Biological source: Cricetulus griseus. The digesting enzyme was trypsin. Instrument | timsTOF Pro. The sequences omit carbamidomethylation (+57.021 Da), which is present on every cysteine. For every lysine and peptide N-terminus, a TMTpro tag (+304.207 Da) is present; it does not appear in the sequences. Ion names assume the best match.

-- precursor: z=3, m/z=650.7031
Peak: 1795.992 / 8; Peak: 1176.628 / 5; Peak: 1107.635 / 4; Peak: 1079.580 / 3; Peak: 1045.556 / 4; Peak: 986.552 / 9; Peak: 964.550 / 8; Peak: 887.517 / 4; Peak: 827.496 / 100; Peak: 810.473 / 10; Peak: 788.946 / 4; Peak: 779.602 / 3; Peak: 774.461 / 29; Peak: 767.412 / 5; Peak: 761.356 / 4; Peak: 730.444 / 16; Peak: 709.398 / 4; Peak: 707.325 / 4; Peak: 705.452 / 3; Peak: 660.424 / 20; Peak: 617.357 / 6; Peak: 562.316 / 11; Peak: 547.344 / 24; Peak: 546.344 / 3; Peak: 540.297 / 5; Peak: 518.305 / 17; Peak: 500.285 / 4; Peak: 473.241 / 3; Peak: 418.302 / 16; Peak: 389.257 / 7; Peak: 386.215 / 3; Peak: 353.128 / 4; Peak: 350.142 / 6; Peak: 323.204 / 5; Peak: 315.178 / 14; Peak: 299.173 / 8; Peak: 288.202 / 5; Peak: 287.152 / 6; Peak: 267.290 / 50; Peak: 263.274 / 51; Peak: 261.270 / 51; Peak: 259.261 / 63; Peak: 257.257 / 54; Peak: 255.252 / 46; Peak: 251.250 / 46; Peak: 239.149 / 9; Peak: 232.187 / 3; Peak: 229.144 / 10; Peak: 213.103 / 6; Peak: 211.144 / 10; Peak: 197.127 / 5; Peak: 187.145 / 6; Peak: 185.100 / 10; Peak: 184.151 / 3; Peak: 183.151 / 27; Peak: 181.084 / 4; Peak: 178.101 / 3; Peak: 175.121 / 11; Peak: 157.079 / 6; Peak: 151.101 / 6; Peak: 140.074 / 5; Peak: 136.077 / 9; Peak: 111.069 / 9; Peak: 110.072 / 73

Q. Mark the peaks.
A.
175.121 y1 +R
288.202 y2 +L
389.257 y3 +T
617.357 y5 +VE
730.444 y6 +I
827.496 y7 +P
964.550 y8 +H
1079.580 y9 +D
540.297 y9++
1176.628 y10 +P
418.302 b1 +L
547.344 b2 +E
660.424 b3 +I
774.461 b4 +N
986.552 b6 +PD
562.316 b7++ +H
500.285 y4-H2O
810.473 y7-NH3
110.072 H immonium

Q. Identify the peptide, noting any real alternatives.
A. LEINPDHPIVETLR
Certainty: confident, 99%

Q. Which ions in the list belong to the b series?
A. b1, b2, b3, b4, b6 and b7.

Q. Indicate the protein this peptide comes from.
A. Heat shock protein 90 alpha (cytosolic), class B member 1 (LOC100754792, A0A8C2MUK8), residues 626 to 639; number of other genes with the same peptide: 1.

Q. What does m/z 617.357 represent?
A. m/z 617.357 represents y5, namely the last 5 residues (VETLR), charge 1+.